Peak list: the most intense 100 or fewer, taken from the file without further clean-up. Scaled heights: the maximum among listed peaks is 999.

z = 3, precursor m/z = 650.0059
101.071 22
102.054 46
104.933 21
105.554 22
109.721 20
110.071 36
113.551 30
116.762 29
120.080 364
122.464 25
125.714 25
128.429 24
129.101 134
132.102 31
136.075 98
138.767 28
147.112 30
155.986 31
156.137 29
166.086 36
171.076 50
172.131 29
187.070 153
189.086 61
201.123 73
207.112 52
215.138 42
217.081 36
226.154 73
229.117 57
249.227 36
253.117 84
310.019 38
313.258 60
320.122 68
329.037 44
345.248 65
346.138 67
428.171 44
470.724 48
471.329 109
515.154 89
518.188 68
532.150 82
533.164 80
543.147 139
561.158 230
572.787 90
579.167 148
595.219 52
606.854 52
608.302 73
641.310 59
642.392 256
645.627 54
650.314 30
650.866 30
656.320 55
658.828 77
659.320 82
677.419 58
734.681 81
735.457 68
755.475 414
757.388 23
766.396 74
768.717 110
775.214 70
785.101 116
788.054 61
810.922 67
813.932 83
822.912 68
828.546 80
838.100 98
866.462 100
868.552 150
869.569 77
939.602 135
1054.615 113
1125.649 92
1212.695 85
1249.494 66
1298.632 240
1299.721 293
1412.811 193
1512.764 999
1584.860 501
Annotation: 147.112: y_1 +K, 471.329: y_4 +PKV, 642.392: y_6 +GN, 755.475: y_7 +L, 868.552: y_8 +I, 939.602: y_9 +A, 1054.615: y_10 +D, 1125.649: y_11 +A, 1212.695: y_12 +S, 606.854: y_12^2, 1299.721: y_13 +S, 1412.811: y_14 +L, 1584.860: y_16 +GD, 866.462: y_17^2 +F, 217.081: b_2 +ES, 129.101: y_1-18, 346.138: b_3-18, 518.188: b_5-18, 102.054: a_1, 189.086: a_2, 320.122: int FGD, 120.080: imm. F
Leading candidate: ESFGDLSSADAILGNPKVK [0.99]
Bonds covered: 13 of 18
From protein: Hemoglobin fetal subunit beta (P02081)
Location: 42-60
Measured neutral mass: 1946.996 Da
Residues the ladder does not order: E1-S2, G4-D5, G14-N15, P16-V18

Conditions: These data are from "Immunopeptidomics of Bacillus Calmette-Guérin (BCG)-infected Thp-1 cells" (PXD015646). Experimental condition: organism: Homo sapiens infected with Mycobacterium bovis BCG; strain: THP-1; material: macrophage-like cells (PMA-differentiated); treatment: infection with BCG-GFP; extract: HLA class I-bound peptides (W6/32 immunoprecipitation); fraction: pooled odd HPLC fractions. The workflow contained no protease digestion step. The mass spectrometer was Orbitrap Fusion Lumos.